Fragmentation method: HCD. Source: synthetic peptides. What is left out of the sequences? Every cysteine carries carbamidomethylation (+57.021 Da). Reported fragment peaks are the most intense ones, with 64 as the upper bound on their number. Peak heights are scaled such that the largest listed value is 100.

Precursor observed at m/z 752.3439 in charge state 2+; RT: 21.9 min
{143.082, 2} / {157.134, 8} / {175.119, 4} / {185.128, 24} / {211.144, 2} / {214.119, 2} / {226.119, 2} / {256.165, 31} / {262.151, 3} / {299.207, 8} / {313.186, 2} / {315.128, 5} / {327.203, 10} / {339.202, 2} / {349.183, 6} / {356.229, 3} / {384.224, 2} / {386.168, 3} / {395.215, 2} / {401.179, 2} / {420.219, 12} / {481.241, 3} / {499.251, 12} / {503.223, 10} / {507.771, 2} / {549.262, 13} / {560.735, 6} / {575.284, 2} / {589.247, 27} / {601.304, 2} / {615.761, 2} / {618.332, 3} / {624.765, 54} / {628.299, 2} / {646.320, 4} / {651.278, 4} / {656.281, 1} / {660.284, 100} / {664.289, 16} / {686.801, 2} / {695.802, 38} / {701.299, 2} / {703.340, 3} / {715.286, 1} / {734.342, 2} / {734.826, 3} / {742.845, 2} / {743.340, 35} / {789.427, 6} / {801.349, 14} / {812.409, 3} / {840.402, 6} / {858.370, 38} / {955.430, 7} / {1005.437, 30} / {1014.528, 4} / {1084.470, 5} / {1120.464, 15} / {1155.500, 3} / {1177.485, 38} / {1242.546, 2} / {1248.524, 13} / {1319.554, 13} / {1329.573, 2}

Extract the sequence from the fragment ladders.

Charge 2+ and m/z 752.3439 put the neutral mass of the precursor at 1502.673 Da.

y ladder from the C-terminus, baseline water + proton = 19.018:
y1 175.119: +156.101 = R
y2 262.151: +87.032 = S
y3 349.183: +87.032 = S
y4 420.219: +71.036 = A
y5 549.262: +129.043 = E
y6 664.289: +115.027 = D
y7 801.349: +137.060 = H
y8 858.370: +57.021 = G
y9 1005.437: +147.067 = F
y10 1120.464: +115.027 = D
y11 1177.485: +57.021 = G
y12 1248.524: +71.039 = A
y13 1319.554: +71.030 = A
Last y ion to whole peptide (MH+): 184.13 = a mass that would fit A + L/I

b ladder, read from the N-terminal end, beginning with a proton (1.007):
b2 185.128: +184.121 = a mass that would fit A + L/I
b3 256.165: +71.037 = A
b4 327.203: +71.038 = A
b5 384.224: +57.021 = G
b6 499.251: +115.027 = D
b7 646.320: +147.069 = F
b8 703.340: +57.020 = G
b9 840.402: +137.062 = H
b10 955.430: +115.028 = D
b11 1084.470: +129.040 = E
b12 1155.500: +71.030 = A
b13 1242.546: +87.046 = S
b14 1329.573: +87.027 = S
From the last b ion to the whole peptide (MH+, less water): 156.10 = R

Together the steps give [184.121 Da]AAGDFGHDEASSR, with each open stretch written as its mass.

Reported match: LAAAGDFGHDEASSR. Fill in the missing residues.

184.121 = LA (calculated 184.121)
Calculated mass 1502.675 Da; observed 1502.673 Da.

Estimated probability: 0.99
Peaks accounted for:
| m/z | ion |
|---|---|
| 143.082 | internal-AA |
| 157.134 | a2 |
| 175.119 | y1 |
| 185.128 | b2 |
| 214.119 | internal-AAA |
| 256.165 | b3 |
| 262.151 | y2 |
| 299.207 | a4 |
| 315.128 | internal-AAGD |
| 327.203 | b4 |
| 349.183 | y3 |
| 356.229 | a5 |
| 384.224 | b5 |
| 401.179 | y7(2+) |
| 420.219 | y4 |
| 481.241 | b6-H2O |
| 499.251 | b6 |
| 503.223 | y9(2+) |
| 549.262 | y5 |
| 560.735 | y10(2+) |
| 589.247 | y11(2+) |
| 615.761 | y12-H2O(2+) |
| 624.765 | y12(2+) |
| 646.320 | b7 |
| 651.278 | y13-H2O(2+) |
| 656.281 | b14-H2O(2+) |
| 660.284 | y13(2+) |
| 664.289 | y6 |
| 686.801 | y14-H2O(2+) |
| 695.802 | y14(2+) |
| 703.340 | b8 |
| 743.340 | parent-H2O(2+) |
| 801.349 | y7 |
| 812.409 | a9 |
| 840.402 | b9 |
| 858.370 | y8 |
| 955.430 | b10 |
| 1005.437 | y9 |
| 1084.470 | b11 |
| 1120.464 | y10 |
| 1155.500 | b12 |
| 1177.485 | y11 |
| 1242.546 | b13 |
| 1248.524 | y12 |
| 1319.554 | y13 |
| 1329.573 | b14 |